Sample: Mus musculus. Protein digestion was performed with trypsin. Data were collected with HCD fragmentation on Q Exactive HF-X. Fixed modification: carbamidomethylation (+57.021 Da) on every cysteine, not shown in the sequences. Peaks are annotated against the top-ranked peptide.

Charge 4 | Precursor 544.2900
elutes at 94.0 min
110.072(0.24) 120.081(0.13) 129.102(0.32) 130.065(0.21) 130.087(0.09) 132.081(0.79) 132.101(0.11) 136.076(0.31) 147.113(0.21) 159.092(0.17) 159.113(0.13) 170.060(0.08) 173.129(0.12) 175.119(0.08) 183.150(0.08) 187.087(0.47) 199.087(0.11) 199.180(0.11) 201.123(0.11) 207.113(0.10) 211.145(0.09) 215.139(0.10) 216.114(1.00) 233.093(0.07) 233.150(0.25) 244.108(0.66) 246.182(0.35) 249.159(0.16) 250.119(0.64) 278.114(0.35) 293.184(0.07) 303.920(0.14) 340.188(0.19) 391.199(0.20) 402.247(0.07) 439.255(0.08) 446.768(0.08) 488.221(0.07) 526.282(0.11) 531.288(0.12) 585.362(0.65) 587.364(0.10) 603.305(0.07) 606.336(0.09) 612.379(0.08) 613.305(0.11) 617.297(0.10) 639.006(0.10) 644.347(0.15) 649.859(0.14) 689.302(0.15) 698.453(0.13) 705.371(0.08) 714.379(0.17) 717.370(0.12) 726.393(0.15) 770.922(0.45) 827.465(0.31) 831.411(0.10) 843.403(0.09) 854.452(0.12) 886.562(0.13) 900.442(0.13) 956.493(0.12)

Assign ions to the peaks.
y1 +K 147.113
y2 +V 246.182
y5 +PIE 585.362
y5++ 293.184
y6 +L 698.453
y8++ +GH 446.768
y11++ +KYD 649.859
y12++ +E 714.379
y13++ +L 770.922
y14++ +I 827.465
y15+++ +Y 606.336
y16+++ +N 644.347
b2 +GW 244.108
y1-H2O 129.102
y1-NH3 130.087
y12-H2O++ 705.371
a2 216.114
internal LP-CO 183.150
internal LP 211.145
internal NY-CO 250.119
internal NY 278.114
internal PIE 340.188
internal NYI 391.199
internal PIEV 439.255
immonium H 110.072
immonium Y 136.076
immonium W 159.092

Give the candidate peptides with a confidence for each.
GWNYILEKYDGHLPIEVK, confident, 99%

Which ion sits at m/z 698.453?
It is y6 at m/z 698.453: the last 6 residues (LPIEVK), charge 1+.